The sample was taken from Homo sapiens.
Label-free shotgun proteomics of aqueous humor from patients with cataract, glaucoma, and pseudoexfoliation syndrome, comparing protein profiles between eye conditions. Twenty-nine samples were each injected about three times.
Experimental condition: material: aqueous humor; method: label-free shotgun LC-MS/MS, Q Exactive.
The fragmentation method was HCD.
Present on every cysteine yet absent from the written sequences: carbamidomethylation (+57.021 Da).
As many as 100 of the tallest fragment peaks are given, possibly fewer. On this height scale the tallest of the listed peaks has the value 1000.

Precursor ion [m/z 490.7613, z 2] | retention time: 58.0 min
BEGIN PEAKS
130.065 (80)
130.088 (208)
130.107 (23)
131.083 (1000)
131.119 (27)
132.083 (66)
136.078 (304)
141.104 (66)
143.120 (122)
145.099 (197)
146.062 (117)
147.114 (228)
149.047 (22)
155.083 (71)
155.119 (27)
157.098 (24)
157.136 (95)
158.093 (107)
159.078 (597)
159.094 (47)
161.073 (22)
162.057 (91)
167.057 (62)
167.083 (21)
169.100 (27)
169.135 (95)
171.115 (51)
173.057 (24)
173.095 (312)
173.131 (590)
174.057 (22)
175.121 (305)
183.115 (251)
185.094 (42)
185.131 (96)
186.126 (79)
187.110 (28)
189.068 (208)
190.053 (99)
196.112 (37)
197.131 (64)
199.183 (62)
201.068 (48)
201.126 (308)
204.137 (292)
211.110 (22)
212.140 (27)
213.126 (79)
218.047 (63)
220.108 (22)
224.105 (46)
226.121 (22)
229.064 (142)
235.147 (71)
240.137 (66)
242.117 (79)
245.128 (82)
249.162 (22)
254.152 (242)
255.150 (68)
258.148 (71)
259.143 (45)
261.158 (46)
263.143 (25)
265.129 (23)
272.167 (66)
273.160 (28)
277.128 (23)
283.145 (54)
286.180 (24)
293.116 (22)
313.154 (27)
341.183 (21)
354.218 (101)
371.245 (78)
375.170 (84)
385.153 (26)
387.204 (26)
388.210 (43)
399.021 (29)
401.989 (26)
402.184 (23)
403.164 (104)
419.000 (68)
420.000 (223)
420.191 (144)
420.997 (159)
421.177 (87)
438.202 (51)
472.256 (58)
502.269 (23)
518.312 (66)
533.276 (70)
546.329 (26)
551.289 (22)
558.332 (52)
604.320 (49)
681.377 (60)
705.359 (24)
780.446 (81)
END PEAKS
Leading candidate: (+42.01)-SAVYFVPR
Confidence: 90%
Mods: acetylation on the N-terminus
Chemical formula: C47H69N11O12
Theoretical neutral mass: 979.5127 Da
Share of listed intensity explained: 16%
Measured neutral mass: 979.508 Da
Order not fixed by the main ion series: S1-A2
What each peak is: 173.095 is a2, 175.121 is y1, 136.078 is Imm-Y, 158.093 is y1-17, 354.218 is y3-17, 780.446 is y6, 371.245 is y3, 255.150 is y2-17, 272.167 is y2, 518.312 is y4, 681.377 is y5, 341.183 is y5^2+